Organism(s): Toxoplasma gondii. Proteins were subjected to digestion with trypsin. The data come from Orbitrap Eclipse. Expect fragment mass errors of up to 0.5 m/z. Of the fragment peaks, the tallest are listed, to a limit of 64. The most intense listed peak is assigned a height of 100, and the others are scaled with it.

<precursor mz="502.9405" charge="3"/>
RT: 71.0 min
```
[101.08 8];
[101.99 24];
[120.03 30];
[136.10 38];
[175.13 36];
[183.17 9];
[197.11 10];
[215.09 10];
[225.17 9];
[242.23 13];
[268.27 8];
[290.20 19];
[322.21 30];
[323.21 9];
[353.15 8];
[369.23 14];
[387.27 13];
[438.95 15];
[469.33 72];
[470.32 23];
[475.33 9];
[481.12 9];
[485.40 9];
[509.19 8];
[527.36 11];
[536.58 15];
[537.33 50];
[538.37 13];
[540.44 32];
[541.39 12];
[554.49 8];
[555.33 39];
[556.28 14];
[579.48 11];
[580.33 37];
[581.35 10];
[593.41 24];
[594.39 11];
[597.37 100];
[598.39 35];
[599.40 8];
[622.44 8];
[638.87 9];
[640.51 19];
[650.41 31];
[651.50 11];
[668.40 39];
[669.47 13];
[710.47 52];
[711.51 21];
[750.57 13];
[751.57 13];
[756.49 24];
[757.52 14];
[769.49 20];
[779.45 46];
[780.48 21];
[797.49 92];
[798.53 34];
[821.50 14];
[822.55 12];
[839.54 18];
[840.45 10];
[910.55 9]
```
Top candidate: ETRPALELQFFR
Confidence in the match: 99%
Calculated mass: 1505.7991 Da; Share of listed intensity explained: 69%; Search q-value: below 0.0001; Taxon: Toxoplasma gondii; Precursor neutral mass: 1505.800 Da; Order not fixed by the main ion series: E1-T2, P4-A5
Peak identities: 597.37 [y4] | 797.49 [b7] | 469.33 [y3] | 710.47 [y5] | 537.33 [b5-H2O] | 779.45 [b7-H2O] | 555.33 [b5] | 668.40 [b6] | 580.33 [y4-NH3] | 175.13 [y1] | 598.39 [y4 iso1] | 798.53 [b7 iso1] | 650.41 [b6-H2O] | 120.03 [imm. F] | 322.21 [y2] | 593.41 [b10++] | 470.32 [y3 iso1] | 711.51 [y5 iso1] | 780.48 [b7-H2O iso1] | 839.54 [y6] | 369.23 [b3-H2O] | 821.50 [y6-H2O] | 556.28 [b5 iso1] | 669.47 [b6 iso1] | 538.37 [b5-H2O iso1] | 387.27 [b3] | 651.50 [b6-H2O iso1] | 527.36 [a5] | 581.35 [y4-NH3 iso1] | 840.45 [y6 iso1] | 910.55 [b8] | 638.87 [y10++]